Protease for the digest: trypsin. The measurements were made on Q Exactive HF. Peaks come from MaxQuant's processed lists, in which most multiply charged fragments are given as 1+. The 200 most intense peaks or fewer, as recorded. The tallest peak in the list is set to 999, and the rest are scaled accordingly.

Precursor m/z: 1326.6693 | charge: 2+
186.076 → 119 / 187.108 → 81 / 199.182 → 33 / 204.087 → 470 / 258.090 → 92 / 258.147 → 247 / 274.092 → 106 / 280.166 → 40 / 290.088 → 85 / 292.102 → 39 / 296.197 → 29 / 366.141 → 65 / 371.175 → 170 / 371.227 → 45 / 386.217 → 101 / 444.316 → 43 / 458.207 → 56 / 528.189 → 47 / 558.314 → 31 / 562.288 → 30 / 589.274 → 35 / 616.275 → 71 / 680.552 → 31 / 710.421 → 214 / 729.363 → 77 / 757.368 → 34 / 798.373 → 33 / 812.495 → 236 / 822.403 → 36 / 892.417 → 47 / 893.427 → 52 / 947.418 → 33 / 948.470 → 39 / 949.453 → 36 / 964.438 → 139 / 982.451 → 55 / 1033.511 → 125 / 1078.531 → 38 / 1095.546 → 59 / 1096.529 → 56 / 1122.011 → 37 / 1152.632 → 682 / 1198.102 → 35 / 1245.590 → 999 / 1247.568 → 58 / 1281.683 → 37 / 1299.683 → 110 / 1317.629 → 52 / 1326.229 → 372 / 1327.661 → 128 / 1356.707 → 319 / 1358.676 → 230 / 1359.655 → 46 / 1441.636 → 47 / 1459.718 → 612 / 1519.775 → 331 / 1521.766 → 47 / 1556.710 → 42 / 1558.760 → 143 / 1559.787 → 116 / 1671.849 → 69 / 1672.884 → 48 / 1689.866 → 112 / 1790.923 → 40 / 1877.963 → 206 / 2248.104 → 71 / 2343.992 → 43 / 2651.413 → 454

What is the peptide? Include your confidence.
#1 SVAFPC(cam)ISTGIYGFPNEPAAEIALK (0.99)

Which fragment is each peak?
m/z 187.108: b2
m/z 258.147: b3
m/z 371.175: int PC(cam)I
m/z 444.316: y4
m/z 458.207: int PC(cam)IS
m/z 616.275: int PC(cam)ISTG
m/z 757.368: b7-H2O
m/z 812.495: y8
m/z 1152.632: y11
m/z 1198.102: y22++
m/z 1281.683: y12-H2O
m/z 1299.683: y12
m/z 1356.707: y13
m/z 1519.775: y14
m/z 1671.849: y16-H2O
m/z 1672.884: y16-NH3
m/z 1689.866: y16
m/z 1790.923: y17
m/z 1877.963: y18
m/z 2248.104: y21

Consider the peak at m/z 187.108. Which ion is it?
The m/z 187.108 peak is b2, meaning the first 2 residues (SV), charge 1+.

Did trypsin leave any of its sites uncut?
Missed sites: 0.

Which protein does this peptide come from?
ADP-ribose glycohydrolase MACROD2 isoform X1 (macrod2, A0A8M6Z9J2), residues 170 to 194.

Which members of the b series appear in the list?
b2 and b3.